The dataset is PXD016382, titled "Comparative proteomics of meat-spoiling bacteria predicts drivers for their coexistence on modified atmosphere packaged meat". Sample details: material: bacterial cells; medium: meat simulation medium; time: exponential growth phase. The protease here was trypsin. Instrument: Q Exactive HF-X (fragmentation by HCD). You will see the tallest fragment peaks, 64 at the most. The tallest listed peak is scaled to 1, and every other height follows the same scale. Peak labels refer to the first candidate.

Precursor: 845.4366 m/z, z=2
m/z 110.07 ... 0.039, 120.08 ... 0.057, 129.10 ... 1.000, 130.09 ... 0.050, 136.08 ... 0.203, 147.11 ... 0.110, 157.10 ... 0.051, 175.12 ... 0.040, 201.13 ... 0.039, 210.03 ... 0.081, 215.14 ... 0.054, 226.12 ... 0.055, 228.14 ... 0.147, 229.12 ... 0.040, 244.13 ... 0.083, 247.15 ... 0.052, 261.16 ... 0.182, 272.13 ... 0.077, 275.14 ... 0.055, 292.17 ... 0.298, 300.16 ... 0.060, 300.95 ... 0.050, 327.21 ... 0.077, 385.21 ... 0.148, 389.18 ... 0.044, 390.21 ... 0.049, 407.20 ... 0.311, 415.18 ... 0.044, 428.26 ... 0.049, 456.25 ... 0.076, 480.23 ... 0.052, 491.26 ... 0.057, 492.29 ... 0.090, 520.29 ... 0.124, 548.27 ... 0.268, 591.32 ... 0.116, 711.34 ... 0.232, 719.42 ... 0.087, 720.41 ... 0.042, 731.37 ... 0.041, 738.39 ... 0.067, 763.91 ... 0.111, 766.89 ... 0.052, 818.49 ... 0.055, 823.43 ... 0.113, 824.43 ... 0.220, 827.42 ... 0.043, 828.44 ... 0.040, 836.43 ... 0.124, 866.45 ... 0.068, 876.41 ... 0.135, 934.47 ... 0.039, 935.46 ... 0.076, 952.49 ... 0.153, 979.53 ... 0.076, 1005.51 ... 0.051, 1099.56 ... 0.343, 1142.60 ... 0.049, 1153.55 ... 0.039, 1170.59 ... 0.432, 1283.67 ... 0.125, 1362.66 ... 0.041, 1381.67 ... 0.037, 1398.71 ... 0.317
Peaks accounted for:
147.11	y1 +K
261.16	y2 +N
491.26	y4 +TE
548.27	y5 +G
711.34	y6 +Y
824.43	y7 +L
952.49	y8 +Q
1099.56	y9 +F
1170.59	y10 +A
1283.67	y11 +I
1398.71	y12 +D
763.91	y13(2+) +K
292.17	b2 +YK
407.20	b3 +D
520.29	b4 +I
591.32	b5 +A
738.39	b6 +F
866.45	b7 +Q
1142.60	b9 +LY
129.10	y1-H2O
130.09	y1-NH3
244.13	y2-NH3
934.47	y8-H2O
935.46	y8-NH3
275.14	b2-NH3
389.18	b3-H2O
492.29	a4
836.43	p-H2O(2+)
201.13	internal-DI-CO
229.12	internal-DI
300.16	internal-DIA
428.26	internal-KDIA
120.08	immonium F
136.08	immonium Y
Interpretation: YKDIAFQLYGTENK
Assignment confidence: confident, 99%
Modified residues: none
Precursor error: +10.4 ppm
Share of listed intensity explained: 74%
Bonds covered: 12 of 13
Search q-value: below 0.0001
Precursor neutral mass: 1688.859 Da
Stretches of unproven order: T11-E12